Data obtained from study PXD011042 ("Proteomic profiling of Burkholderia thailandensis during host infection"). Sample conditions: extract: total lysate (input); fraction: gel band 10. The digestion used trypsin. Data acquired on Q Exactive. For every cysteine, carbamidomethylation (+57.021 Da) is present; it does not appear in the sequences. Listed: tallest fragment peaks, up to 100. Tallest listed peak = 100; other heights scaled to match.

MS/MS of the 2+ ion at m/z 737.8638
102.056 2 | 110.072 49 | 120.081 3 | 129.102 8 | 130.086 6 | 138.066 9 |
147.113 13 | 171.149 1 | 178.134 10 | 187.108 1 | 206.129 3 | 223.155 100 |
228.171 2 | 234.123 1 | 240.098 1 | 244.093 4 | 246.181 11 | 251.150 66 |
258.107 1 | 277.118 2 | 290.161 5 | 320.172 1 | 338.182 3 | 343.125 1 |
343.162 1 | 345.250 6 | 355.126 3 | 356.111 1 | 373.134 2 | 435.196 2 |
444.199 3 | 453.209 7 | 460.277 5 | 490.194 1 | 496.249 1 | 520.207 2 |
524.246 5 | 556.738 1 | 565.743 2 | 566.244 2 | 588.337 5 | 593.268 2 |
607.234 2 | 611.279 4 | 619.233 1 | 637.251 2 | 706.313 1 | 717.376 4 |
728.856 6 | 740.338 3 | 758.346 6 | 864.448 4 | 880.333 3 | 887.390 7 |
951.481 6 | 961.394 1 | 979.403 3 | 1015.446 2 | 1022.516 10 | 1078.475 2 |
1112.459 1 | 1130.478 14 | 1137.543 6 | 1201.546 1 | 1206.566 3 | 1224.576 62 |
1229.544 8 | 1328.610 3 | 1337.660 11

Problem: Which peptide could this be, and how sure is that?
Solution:
  HISDASFEQDVVK (99%)

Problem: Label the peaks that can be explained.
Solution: imm E (102.056); imm H (110.072); imm F (120.081); y1-H2O (129.102); y1-NH3 (130.086); y1 (147.113); a2 (223.155); y2-H2O (228.171); int(EQ-H2O) (240.098); int(QD) (244.093); y2 (246.181); b2 (251.150); int(EQ) (258.107); int(FE) (277.118); b3-H2O (320.172); b3 (338.182); int(QDV) (343.162); y3 (345.250); int(EQD-H2O) (355.126); int(EQD) (373.134); b4-H2O (435.196); b8++ (444.199); b4 (453.209); y4 (460.277); a5 (496.249); int(FEQD) (520.207); b5 (524.246); b10-H2O++ (556.738); b10++ (565.743); b10++ isotope (566.244); y5 (588.337); b6-H2O (593.268); b6 (611.279); y6 (717.376); p-H2O++ (728.856); b7-H2O (740.338); b7 (758.346); y7 (864.448); b8 (887.390); y8 (951.481); b9 (1015.446); y9 (1022.516); b10-H2O (1112.459); b10 (1130.478); y10 (1137.543); a11 (1201.546); y11-H2O (1206.566); y11 (1224.576); b11 (1229.544); b12 (1328.610); y12 (1337.660)

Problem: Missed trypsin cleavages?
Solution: Zero missed sites.